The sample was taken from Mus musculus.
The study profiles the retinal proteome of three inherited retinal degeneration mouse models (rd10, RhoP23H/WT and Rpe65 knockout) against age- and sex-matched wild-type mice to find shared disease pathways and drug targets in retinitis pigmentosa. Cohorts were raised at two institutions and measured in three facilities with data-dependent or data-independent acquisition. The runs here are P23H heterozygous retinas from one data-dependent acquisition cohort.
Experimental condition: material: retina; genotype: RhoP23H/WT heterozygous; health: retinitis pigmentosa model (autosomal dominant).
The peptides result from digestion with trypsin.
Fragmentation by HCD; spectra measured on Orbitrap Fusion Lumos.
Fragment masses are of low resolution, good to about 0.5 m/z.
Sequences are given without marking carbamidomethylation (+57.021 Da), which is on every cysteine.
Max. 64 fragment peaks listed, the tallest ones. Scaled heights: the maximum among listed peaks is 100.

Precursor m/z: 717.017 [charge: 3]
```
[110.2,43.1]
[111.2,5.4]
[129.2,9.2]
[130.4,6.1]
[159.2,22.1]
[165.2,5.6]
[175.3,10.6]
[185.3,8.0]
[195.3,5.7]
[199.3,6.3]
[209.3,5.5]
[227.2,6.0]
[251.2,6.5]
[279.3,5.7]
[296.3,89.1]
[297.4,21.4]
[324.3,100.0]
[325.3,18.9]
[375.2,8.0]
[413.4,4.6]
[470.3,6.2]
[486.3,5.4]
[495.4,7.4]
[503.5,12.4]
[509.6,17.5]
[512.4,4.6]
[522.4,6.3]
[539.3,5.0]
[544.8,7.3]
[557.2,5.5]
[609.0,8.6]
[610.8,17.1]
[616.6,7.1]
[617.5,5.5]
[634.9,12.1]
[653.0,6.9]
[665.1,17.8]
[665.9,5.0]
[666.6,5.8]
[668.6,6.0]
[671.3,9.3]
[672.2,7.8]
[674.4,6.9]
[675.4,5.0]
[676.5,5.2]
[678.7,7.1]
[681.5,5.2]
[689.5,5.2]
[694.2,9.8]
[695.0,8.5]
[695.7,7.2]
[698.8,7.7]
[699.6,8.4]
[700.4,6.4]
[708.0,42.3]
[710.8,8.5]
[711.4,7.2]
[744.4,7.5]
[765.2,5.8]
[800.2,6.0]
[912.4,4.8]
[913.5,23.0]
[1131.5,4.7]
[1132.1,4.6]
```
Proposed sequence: HWPEWGSHAQTSQIQSIR with an M+1 precursor - 80%; alternatively HWPEWGSHAQ[+0.9840]TSQIQSIR - 5%; alternatively something else - 15%
Deamidation and a 13C precursor both add about 1 Da.
Observed mass: 2148.029 Da (M+1 peak)
Marked peaks for the leading candidate: {"175.3": "y(1)", "503.5": "y(4)", "616.6": "y(5)", "634.9": "y(11)++", "678.7": "y(12)++", "800.2": "y(14)++", "671.3": "y(17)+++", "324.3": "b(2)", "509.6": "b(8)++", "544.8": "b(9)++", "609.0": "b(10)++", "694.2": "b(12)-H2O++", "296.3": "a(2)", "710.8": "precursor-H2O+++", "110.2": "immonium H", "159.2": "immonium W"}